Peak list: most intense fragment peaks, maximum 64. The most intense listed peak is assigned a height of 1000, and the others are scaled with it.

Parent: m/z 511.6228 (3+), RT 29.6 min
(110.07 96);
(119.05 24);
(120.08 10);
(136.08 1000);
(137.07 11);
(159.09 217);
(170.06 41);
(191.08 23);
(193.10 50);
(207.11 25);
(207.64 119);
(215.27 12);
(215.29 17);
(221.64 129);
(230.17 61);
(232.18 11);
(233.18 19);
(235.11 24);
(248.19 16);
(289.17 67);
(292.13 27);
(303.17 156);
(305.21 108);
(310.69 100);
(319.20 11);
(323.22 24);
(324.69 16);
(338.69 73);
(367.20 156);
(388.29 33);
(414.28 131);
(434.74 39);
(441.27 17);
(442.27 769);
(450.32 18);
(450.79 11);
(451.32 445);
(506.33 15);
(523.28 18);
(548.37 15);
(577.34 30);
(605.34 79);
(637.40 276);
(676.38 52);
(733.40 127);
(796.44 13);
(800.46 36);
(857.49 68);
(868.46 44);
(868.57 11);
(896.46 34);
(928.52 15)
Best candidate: (+304.21)-HYAGYWK(+304.21)
Chance of being right: 0.98
Modifications: a TMTpro tag on the N-terminus and a TMTpro tag on K7
Molecular formula: C62[13C]14H107N13[15N]4O16
Theoretical neutral mass: 1531.8433 Da
Intensity explained: 86%
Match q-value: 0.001
Protein match: Enoyl-CoA delta isomerase 1, mitochondrial (ECI1, P42126)
Location: 120-126
Taxon: Homo sapiens
Precursor neutral mass: 1531.847 Da
Specificity: one end was not made by the enzyme
Ions assigned: 110.07 is imm H; 136.08 is imm Y; 159.09 is imm W; 207.11 is internal-YA-28; 221.64 is b1^2+; 235.11 is internal-YA; 292.13 is internal-YAG; 303.17 is b2^2+; 305.21 is tag ion; 310.69 is y2-17^2+; 319.20 is y2^2+; 338.69 is b3^2+; 367.20 is b4^2+; 414.28 is a1; 442.27 is b1; 451.32 is y1; 577.34 is a2; 605.34 is b2; 637.40 is y2; 676.38 is b3; 733.40 is b4; 800.46 is y3; 857.49 is y4; 868.46 is a5; 896.46 is b5; 928.52 is y5

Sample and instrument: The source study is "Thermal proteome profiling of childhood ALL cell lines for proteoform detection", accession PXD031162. Origin (species): Homo sapiens. Recorded for this sample: material: cells; health: childhood B cell precursor acute lymphoblastic leukemia; extract: soluble protein after heat treatment; fraction: 56. Proteins were cut into peptides with trypsin. Instrument = Q Exactive HF; fragmentation = HCD.